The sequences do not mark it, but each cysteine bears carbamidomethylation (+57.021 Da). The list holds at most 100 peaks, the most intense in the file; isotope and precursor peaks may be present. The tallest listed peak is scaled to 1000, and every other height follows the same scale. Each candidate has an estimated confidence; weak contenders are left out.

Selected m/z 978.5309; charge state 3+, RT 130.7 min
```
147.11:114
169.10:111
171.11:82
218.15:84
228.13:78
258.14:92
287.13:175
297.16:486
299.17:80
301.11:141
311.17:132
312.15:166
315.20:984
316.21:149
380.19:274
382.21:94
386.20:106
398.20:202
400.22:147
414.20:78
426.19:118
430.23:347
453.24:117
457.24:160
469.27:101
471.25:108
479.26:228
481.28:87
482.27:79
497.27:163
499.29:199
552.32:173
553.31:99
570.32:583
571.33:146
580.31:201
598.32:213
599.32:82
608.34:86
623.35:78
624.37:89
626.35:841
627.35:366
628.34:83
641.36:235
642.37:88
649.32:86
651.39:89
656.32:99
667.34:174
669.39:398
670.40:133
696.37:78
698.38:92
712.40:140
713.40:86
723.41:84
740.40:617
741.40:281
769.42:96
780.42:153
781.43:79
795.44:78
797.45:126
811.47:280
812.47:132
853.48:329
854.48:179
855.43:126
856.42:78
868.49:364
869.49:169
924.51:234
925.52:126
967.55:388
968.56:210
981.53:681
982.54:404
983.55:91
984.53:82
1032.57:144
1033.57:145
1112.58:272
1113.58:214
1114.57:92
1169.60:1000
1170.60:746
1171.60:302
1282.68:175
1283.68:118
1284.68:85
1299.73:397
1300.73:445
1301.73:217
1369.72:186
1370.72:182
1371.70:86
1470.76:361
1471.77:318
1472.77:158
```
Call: AVSAQLVAAGVPAQTVTSIGMGALNPVDPAK (prob. 99%)
Calculated mass: 2932.5692 Da; Precursor error: +0.6 ppm; Matched intensity: 75%; Cleavages seen: 22 of 30; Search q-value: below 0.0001; Source protein: Putative outer membrane protein (yiaD, Q6MJK7); Order taken from the database: A1-V2, A4-Q5, P12-V16, P26-V27
Annotated peaks:
  147.11 y1
  218.15 y2
  315.20 y3
  430.23 y4
  626.35 y6
  740.40 y7
  853.48 y8
  924.51 y9
  981.53 y10
  1112.58 y11
  1169.60 y12
  1282.68 y13
  1369.72 y14
  1470.76 y15
  171.11 b2
  258.14 b3
  457.24 b5
  570.32 b6
  669.39 b7
  811.47 b9
  868.49 b10
  967.55 b11
  608.34 y6-H2O
  482.27 y10-H2O²⁺
  311.17 b4-H2O
  552.32 b6-H2O
  651.39 b7-H2O
  723.41 b8-NH3
  169.10 int. PA
  228.13 int. LN
  287.13 int. SAQ
  297.16 int. PAQ
  299.17 int. ALN
  312.15 int. PVD
  386.20 int. VSAQ
  398.20 int. PAQT
  400.22 int. SAQL
  426.19 int. NPVD
  497.27 int. PAQTV
  598.32 int. PAQTVT
  316.21 y3 M+1
  571.33 b6 M+1
  599.32 int. PAQTVT M+1
  627.35 y6 M+1
  670.40 b7 M+1
  741.40 y7 M+1
  812.47 b9 M+1
  854.48 y8 M+1
  869.49 b10 M+1
  925.52 y9 M+1
  968.56 b11 M+1
  982.54 y10 M+1
  983.55 y10 M+2
  1113.58 y11 M+1
  1170.60 y12 M+1
  1171.60 y12 M+2
  1283.68 y13 M+1
  1284.68 y13 M+2
  1370.72 y14 M+1
  1471.77 y15 M+1
  1472.77 y15 M+2

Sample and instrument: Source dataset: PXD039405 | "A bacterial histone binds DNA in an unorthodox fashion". The sample: organism: Bdellovibrio bacteriovorus; material: cells; extract: whole cell extract; method: Q Exactive, HCD, 120 min gradient. Peptides were produced with trypsin as the protease. Tandem mass spectra were obtained by HCD.